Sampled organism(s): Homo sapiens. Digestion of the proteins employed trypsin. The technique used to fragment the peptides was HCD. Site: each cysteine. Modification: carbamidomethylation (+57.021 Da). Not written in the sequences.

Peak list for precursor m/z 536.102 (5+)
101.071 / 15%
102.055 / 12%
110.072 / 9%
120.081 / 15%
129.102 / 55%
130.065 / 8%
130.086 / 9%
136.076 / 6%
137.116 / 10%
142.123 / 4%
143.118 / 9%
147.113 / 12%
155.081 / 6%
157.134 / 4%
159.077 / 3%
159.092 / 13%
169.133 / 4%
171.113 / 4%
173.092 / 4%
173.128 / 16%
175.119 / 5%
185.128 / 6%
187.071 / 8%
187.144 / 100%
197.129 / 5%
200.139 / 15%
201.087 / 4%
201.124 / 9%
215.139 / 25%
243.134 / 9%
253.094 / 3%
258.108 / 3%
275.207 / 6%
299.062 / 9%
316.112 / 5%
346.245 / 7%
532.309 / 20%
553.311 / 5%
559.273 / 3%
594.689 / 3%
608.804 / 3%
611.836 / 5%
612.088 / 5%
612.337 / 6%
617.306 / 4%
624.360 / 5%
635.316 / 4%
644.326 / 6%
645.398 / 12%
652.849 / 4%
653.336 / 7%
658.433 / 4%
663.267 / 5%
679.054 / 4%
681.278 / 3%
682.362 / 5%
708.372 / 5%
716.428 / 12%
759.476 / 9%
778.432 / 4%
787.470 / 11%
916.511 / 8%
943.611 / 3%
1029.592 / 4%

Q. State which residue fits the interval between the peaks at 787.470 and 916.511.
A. The gap equals 129.041 and corresponds to glutamate (E), which has a residue mass of 129.043.

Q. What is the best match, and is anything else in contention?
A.
1) TLEGELHDLRGQVAKLEAALGEAKK | 99%

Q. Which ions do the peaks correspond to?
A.
101.071: immonium Q
102.055: immonium E
110.072: immonium H
129.102: y1-H2O
130.086: y1-NH3
143.118: int. VA-CO
147.113: y1
157.134: int. AL-CO
159.077: int. EG-CO
171.113: int. VA
173.092: int. EA-CO
185.128: int. AL
187.071: int. EG
187.144: a2
197.129: b2-H2O
200.139: int. AK
201.087: int. EA
215.139: b2
243.134: int. LE
253.094: int. HD
258.108: int. GEA
275.207: y2
316.112: int. EGE
346.245: y3
532.309: y5
594.689: y17(3+)
645.398: y6
716.428: y7
778.432: y22(3+)
787.470: y8
916.511: y9
1029.592: y10

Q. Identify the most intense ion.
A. m/z 187.144 represents a2, namely the first 2 residues (TL), charge 1+, minus CO.

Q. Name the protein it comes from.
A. Prelamin-A/C (LMNA, P02545), residues 157 to 181.